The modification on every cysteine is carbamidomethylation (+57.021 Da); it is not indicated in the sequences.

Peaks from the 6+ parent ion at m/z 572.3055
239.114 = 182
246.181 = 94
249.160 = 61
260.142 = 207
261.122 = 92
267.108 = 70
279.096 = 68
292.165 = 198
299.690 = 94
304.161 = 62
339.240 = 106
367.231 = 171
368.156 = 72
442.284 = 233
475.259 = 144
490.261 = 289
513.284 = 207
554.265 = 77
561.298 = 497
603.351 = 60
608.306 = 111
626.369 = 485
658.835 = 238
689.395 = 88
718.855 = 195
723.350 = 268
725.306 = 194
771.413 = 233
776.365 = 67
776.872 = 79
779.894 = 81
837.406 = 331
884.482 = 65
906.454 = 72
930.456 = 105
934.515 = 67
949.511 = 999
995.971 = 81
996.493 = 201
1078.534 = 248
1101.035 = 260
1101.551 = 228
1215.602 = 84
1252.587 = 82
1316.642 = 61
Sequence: GVMKPIPTLYKPLMSVDIETHEPYKASVER (prob. 0.99)
PTMs: none; Chemical formula: C155H250N38O45S2; Theoretical neutral mass: 3427.7884 Da; Error: +0.3 ppm; Taxon: Streptococcus mutans; Order taken from the database: G1-P5, P7-K11, P12-L13, S15-V16, P23-Y24, S27-V28, E29-R30
Peak assignments: int. TH 239.114, a3 260.142, int. PY 261.122, int. HE 267.108, int. YK 292.165, y2 304.161, int. KPI 339.240, int. ETH 368.156, y8^2 475.259, y4 490.261, b5 513.284, y5 561.298, int. PTLYK 603.351, y10^2 608.306, b6 626.369, y11^2 658.835, y6 689.395, y12^2 723.350, y13^2 779.894, y14^2 837.406, y16^2 930.456, y8 949.511, y17^2 995.971, y9 1078.534, y19^2 1101.035, y10 1215.602, y11 1316.642

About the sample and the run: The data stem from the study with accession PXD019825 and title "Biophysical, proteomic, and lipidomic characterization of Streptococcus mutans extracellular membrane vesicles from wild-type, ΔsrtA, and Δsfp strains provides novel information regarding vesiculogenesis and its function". Sample: Streptococcus mutans serotype C. Experimental condition: material: cytoplasmic membrane; medium: Terleckyj defined medium; genotype: srtA deletion. Protease: trypsin. Source instrument: Q Exactive HF.